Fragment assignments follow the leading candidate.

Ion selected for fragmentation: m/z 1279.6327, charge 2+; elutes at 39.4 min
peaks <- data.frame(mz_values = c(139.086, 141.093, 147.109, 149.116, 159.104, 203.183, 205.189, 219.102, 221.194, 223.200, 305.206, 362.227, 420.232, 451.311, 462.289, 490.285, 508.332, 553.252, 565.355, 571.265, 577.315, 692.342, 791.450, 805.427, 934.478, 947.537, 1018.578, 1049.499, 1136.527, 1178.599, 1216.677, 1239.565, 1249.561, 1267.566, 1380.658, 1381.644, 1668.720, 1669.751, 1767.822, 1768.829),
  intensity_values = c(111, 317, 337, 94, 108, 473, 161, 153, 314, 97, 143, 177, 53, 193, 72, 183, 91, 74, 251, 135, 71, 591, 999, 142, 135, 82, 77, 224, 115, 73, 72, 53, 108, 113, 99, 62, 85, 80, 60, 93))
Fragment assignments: y1 +K(+304.21) = 451.311, y2 +G = 508.332, y3 +G = 565.355, y5 +PE = 791.450, y7 +GV = 947.537, y8 +A = 1018.578, y9 +C(+57.02) = 1178.599, b1 +(+304.21)-G = 362.227, b2 +Q = 490.285, b3 +S = 577.315, b4 +D = 692.342, b5 +I = 805.427, b6 +E = 934.478, b7 +D = 1049.499, b8 +S = 1136.527, b9 +M = 1267.566, b10 +I = 1380.658, b13 +C(+57.02)AG = 1668.720, b14 +V = 1767.822, b9-18 = 1249.561, a2 = 462.289, a9 = 1239.565, b14+i = 1768.829
Likeliest peptide: (+304.21)-GQSDIEDSMIC(+57.02)AGVPEGGK(+304.21)
Match confidence: 99%
Elemental formula: C92[13C]14H176N28[15N]2O38S2; Theoretical neutral mass: 2557.2614 Da; Error: -4.1 ppm; Explained intensity: 59%; Bonds covered: 17 of 18; Specificity: one end was not made by the enzyme; Residues the ladder does not order: P15-E16

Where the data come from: The biological source of the sample is Penaeus vannamei. Sample details: material: hepatopancreas; treatment: white spot syndrome virus infection; time: 12 h post infection. Enzymatic digestion was performed using trypsin. Spectra were acquired on Q Exactive HF.